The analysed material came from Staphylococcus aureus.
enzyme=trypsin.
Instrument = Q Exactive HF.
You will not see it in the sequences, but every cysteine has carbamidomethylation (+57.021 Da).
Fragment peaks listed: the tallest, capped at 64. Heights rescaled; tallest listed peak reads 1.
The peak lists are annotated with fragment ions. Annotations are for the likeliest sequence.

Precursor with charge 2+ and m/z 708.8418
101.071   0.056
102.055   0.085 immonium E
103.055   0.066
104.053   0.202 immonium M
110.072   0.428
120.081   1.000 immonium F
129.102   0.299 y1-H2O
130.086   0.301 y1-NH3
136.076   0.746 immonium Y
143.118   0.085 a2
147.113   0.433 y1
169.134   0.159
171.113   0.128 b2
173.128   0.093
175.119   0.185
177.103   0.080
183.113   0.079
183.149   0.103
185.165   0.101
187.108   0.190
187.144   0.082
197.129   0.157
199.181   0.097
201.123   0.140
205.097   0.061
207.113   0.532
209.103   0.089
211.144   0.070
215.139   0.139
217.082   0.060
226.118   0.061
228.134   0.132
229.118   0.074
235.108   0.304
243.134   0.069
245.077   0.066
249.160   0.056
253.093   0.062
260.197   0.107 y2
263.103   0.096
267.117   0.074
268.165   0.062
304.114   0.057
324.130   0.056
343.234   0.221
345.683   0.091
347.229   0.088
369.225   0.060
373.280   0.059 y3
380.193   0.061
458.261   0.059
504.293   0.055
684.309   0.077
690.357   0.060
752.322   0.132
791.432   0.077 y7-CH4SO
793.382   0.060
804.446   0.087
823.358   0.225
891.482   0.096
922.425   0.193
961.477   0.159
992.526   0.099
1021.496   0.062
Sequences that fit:
#1 LGFDEGM(ox)YDLIK, 90%
PTMs: oxidation on M7
Precursor error: +3.4 ppm
Explained intensity: 37%
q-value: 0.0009
Taxon: Staphylococcus aureus
Precursor neutral mass: 1415.669 Da
Order not fixed by the main ion series: L1-G2, F3-D9